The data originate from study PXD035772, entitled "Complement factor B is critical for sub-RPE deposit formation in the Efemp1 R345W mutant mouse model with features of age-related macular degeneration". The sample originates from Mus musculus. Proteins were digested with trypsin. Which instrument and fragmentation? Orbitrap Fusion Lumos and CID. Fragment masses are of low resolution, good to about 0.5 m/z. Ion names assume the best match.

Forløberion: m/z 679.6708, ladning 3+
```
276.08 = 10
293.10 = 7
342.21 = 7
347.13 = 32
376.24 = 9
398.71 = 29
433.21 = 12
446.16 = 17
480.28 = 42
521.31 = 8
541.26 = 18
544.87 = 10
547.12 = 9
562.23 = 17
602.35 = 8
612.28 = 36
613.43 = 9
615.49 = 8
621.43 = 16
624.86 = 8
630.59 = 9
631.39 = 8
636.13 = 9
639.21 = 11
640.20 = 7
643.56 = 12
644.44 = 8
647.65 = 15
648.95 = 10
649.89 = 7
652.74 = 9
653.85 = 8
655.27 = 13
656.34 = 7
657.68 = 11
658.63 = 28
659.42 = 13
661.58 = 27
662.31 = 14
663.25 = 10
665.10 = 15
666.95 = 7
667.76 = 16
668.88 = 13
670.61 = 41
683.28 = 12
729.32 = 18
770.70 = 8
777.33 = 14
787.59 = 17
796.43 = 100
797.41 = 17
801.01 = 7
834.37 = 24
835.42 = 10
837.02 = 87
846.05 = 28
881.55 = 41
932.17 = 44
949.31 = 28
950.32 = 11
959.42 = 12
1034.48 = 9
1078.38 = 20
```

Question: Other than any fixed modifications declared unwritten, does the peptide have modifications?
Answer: Modified: yes (a TMT 6/10/11-plex tag on the N-terminus).

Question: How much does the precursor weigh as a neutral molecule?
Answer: M = (m/z − 1.00728) × 3 = 2035.991 Da.

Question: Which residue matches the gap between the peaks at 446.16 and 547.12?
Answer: Between the peaks lies a gap of 100.96, matching threonine (T), for which the residue mass is 101.05.

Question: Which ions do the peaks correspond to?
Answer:
m/z 276.08: y_2
m/z 347.13: y_3
m/z 446.16: y_4
m/z 547.12: y_5
m/z 662.31: y_6
m/z 777.33: y_7
m/z 834.37: y_8
m/z 949.31: y_9
m/z 1078.38: y_10
m/z 621.43: y_11 2+
m/z 541.26: b_3
m/z 612.28: b_4
m/z 683.28: b_5
m/z 342.21: b_5 2+
m/z 959.42: b_7
m/z 480.28: b_7 2+
m/z 544.87: b_8 2+
m/z 602.35: b_9 2+
m/z 846.05: b_14 2+
m/z 881.55: b_15 2+
m/z 932.17: b_16 2+
m/z 837.02: b_14-H2O 2+
m/z 796.43: b_6 or b_13 2+
m/z 613.43: b_4 isotope
m/z 835.42: y_8 isotope
m/z 950.32: y_9 isotope

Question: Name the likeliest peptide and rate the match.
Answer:
1. [TMT6plex]-DPVAALYEDGDDTVATR 99%

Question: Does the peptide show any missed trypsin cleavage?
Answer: The peptide contains none.